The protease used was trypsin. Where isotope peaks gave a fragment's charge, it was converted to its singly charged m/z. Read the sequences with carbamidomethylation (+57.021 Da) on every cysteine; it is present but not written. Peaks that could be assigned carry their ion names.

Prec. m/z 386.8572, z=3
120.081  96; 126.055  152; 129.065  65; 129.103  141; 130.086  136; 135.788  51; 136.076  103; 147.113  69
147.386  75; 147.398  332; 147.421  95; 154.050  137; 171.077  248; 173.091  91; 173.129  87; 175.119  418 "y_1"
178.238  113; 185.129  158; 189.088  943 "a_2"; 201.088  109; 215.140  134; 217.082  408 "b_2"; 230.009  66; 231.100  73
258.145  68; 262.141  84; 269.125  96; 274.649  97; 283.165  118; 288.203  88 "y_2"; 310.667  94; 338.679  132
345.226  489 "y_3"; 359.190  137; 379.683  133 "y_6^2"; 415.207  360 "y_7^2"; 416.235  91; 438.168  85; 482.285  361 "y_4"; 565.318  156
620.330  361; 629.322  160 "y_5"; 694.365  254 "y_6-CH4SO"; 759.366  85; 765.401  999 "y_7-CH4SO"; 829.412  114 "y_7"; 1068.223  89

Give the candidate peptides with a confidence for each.
SEIAEM(+15.99)HGIR
Match confidence: secure, 99%

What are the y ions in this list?
y1, y2, y3, y4, y5, y6 and y7.

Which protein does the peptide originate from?
BolA-like protein 3 (LOC118267368, A0A2H1WCT5, Spodoptera frugiperda), residues 97 to 106; number of other genes with the same peptide: 1.

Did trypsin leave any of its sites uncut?
There are none.

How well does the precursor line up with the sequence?
The m/z should be 386.8572 in theory, so the error is -0.1 ppm.